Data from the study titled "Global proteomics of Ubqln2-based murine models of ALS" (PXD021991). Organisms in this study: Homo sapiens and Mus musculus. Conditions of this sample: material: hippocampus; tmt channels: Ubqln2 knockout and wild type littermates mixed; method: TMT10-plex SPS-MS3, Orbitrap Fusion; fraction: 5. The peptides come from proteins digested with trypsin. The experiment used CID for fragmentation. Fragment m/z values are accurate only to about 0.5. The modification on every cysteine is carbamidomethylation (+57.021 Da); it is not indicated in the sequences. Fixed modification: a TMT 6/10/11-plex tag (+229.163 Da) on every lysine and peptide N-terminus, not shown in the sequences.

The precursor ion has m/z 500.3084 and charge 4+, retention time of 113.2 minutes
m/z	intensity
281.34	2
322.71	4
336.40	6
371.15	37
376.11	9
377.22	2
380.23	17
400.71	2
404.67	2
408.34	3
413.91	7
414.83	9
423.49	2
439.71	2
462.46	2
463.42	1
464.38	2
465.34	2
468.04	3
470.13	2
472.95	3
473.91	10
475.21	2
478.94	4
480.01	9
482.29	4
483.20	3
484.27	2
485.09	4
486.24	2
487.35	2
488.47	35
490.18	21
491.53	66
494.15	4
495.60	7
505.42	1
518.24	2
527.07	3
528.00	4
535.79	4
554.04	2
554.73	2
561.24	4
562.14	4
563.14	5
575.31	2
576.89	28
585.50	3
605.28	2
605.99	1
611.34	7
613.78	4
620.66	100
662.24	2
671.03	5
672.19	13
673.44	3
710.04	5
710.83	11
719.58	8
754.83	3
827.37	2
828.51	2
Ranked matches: {"REAALILGVSPTANK": 0.95}
Modifications: only the fixed ones | Elemental formula: C83[13C]8H158N22[15N]2O25 | Monoisotopic mass: 1997.2039 Da | Mass error: +0.3 ppm | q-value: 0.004 | Measured neutral mass: 1997.204 Da | Order not fixed by the main ion series: R1-V9, P11-T12
Explained peaks: y1 at 376.11, y2 at 490.18, y3 at 561.24, y5 2+ at 380.23, b9 2+ at 576.89, b10 2+ at 620.66, y6-H2O at 828.51, a2 at 487.35, b12-H2O 2+ or b12-NH3 2+ at 710.83, y1 13C at 377.22